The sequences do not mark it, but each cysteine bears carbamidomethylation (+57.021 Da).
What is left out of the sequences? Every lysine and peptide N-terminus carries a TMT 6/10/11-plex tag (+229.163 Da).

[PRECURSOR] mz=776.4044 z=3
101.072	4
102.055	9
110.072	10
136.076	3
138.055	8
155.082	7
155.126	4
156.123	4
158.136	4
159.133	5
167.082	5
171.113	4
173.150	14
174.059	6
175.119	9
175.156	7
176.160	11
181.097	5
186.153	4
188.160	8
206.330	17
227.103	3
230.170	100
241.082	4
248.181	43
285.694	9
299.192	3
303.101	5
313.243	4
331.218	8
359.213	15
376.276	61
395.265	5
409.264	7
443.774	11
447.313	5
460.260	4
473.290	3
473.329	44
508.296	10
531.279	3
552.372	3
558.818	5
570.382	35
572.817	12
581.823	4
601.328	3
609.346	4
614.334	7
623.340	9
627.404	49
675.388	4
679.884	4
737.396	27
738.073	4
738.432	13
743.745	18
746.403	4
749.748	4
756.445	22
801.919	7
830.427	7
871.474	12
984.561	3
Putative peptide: ETKS[Phospho]EETLDEGPPK, high
Calculated mass: 2326.1914 Da
Error: -0.0 ppm
Explained intensity: 67%
Protein match: Peptidyl-prolyl cis-trans isomerase FKBP3 (FKBP3, Q00688)
Residues: 97-110
Observed mass: 2326.191 Da
Residues whose order the peaks leave open: S4-T7
Matched peaks:
- cleaved tag, 230.170
- y1, 376.276
- y4, 627.404
- y2, 473.329
- y3, 570.382
- b9-98(2+), 737.396
- y5, 756.445
- parent-98(3+), 743.745
- b1, 359.213
- y5-18, 738.432
- y6, 871.474
- b6-98(2+), 572.817
- b4-98(2+), 443.774
- b5-98(2+), 508.296
- y3(2+), 285.694
- immonium E, 102.055
- b7-98(2+), 623.340
- a1, 331.218
- b3(2+), 409.264
- b11-98(2+), 830.427
- b10-98(2+), 801.919
- int GP, 155.082
- b8-98(2+), 679.884
- b2, 460.260
- y3-18, 552.372
- y7, 984.561

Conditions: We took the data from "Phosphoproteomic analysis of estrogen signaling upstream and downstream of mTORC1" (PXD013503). Taxonomy: Homo sapiens. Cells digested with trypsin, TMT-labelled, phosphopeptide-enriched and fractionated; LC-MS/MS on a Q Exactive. Sample details: strain: MCF-7; material: cells; mixed conditions: estrogen; estrogen plus rapamycin. The instrument used was Q Exactive.